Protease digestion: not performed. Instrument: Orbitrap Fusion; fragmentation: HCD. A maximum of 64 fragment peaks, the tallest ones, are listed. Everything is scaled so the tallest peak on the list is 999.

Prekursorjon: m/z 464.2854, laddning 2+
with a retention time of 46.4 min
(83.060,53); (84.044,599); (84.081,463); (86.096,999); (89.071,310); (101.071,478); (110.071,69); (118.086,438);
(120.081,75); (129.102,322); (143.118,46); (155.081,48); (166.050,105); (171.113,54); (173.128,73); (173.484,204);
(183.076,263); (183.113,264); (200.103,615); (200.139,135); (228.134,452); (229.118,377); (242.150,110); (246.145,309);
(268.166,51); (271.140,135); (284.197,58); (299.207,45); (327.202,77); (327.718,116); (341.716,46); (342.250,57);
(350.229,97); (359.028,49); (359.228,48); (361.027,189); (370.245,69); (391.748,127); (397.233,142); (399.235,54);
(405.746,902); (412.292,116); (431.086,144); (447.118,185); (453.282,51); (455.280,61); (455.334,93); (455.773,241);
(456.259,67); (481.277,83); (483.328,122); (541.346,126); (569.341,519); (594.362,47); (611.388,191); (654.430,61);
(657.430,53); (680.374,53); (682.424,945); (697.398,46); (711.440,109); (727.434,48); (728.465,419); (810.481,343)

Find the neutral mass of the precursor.
The value is 926.556 Da, the product of (m/z − 1.00728) and 2.

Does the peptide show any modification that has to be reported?
No, there is none to report.

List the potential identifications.
AQAKGLIQV 0.99

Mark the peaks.
84.044: immonium Q-NH3
84.081: immonium K-NH3
86.096: immonium L/I
101.071: immonium Q
118.086: y1
143.118: int GL-CO
171.113: int GL
183.076: b2-NH3
200.103: b2
200.139: int AK
228.134: y2-H2O
229.118: y2-NH3
242.150: int IQ
246.145: y2
271.140: b3
284.197: int GLI
299.207: int KGL
341.716: b7^2
359.228: y3
370.245: int AKGL
397.233: b8-NH3^2
399.235: b4
405.746: b8^2
412.292: int KGLI
455.280: precursor-H2O^2
455.773: precursor-NH3^2
456.259: b5
541.346: a6
569.341: b6
654.430: a7
657.430: y6
682.424: b7
711.440: y7-NH3
728.465: y7
810.481: b8

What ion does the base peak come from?
The identity of the m/z 86.096 peak is immonium L/I: the immonium ion of leucine or isoleucine.

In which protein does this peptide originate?
DNA-binding protein SATB1 (SATB1, Q01826), residues 126 to 134.

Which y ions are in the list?
y1, y2, y3, y6 and y7.